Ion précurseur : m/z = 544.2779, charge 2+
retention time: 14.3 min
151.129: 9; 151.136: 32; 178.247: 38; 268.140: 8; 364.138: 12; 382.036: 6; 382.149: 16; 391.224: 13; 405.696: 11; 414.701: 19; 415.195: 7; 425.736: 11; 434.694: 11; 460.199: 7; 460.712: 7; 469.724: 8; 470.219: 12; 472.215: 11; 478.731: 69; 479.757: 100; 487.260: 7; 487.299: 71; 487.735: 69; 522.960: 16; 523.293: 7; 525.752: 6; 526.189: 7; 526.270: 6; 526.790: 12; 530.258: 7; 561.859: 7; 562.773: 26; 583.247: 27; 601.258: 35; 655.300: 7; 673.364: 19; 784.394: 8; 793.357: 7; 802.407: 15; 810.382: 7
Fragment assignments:
b2-H2O	268.140
b7-H2O^2+	405.696
b7^2+	414.701
b3	415.195
b8-H2O^2+	469.724
b8-NH3^2+	470.219
b4	472.215
b8^2+	478.731
y8^2+	479.757
y4	487.299
b5-H2O	583.247
b5	601.258
y6	673.364
y7-H2O	784.394
y7	802.407
b7-H2O	810.382
ID: EREGEARQL - very high
Share of listed intensity explained: 55%
Cleavages seen: 7 of 8
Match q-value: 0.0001
Organism: Homo sapiens
Order not shown by the fragments: A6-R7

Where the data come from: Derived from Homo sapiens. The sample: material: CD34-enriched hematopoietic progenitor cells from mobilized blood; clinical group: benign (no hematological malignancy); extract: HLA class I peptides (W6/32 immunoaffinity); method: nano-LC-MS/MS, Orbitrap Fusion Lumos, CID, positive. The peptides were measured without protease digestion. Fragmentation method: CID.